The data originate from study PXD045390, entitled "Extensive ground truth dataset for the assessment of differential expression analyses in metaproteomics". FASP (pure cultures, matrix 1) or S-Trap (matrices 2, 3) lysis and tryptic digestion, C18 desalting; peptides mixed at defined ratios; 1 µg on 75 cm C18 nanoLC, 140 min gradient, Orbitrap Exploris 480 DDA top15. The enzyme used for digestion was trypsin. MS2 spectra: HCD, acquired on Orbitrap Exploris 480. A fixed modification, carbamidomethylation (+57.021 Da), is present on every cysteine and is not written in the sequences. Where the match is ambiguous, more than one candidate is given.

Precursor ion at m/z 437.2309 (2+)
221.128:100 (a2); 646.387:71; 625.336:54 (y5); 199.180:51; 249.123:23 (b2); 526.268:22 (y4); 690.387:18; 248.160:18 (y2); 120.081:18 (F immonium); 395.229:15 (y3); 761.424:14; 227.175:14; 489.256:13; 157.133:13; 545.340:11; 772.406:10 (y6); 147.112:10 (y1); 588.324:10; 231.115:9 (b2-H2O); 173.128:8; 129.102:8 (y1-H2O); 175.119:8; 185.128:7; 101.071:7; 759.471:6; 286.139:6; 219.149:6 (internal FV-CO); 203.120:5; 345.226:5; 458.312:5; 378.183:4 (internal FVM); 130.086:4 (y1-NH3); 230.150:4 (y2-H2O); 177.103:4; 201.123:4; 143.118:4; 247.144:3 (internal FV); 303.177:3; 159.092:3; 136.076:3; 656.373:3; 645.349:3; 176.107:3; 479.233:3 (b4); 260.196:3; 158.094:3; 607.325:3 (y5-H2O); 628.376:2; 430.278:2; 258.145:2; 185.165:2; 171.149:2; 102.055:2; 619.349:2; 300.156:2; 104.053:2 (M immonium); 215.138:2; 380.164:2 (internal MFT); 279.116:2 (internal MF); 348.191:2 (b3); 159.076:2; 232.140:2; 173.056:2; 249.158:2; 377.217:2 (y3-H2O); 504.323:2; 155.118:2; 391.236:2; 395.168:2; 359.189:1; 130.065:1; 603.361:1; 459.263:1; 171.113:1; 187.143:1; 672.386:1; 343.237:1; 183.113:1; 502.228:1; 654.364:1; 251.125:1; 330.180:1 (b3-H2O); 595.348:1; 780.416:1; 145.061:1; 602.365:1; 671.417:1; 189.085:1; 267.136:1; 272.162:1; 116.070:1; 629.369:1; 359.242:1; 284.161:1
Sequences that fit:
1. TFVMFTK [near certain]
Mods: none; Precursor error: +0.7 ppm; Intensity explained: 47%; Observed mass: 872.447 Da; Residues the ladder does not order: none
Likely interfering peptide: LAADLMLK, 2+, precursor 437.76. Ions: b2 185.13, y2 260.20, y3 391.24, y4 504.32, y5 619.35, y6 690.39, y7 761.42